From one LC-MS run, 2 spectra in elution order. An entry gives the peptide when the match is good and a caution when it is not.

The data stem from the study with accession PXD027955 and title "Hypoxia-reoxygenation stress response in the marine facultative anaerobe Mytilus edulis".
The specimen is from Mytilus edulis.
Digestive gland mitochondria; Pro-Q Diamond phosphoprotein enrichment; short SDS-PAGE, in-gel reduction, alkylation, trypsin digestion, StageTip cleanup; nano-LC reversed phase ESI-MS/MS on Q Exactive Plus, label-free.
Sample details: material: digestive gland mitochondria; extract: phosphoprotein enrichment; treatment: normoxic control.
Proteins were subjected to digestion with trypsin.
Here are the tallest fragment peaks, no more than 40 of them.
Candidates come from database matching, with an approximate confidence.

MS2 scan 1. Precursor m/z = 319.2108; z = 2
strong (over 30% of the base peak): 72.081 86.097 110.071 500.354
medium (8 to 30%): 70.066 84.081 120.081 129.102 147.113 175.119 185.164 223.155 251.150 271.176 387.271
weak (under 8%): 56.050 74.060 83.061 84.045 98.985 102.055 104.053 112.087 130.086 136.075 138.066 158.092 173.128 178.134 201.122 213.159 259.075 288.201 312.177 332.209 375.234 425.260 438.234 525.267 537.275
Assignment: not identified

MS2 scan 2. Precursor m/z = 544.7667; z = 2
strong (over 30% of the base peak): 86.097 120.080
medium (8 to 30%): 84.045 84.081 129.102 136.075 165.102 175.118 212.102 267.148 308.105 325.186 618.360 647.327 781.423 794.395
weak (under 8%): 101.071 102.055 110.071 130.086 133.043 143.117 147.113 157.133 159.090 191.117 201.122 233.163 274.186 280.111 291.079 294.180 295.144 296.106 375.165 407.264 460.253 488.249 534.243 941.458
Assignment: unassigned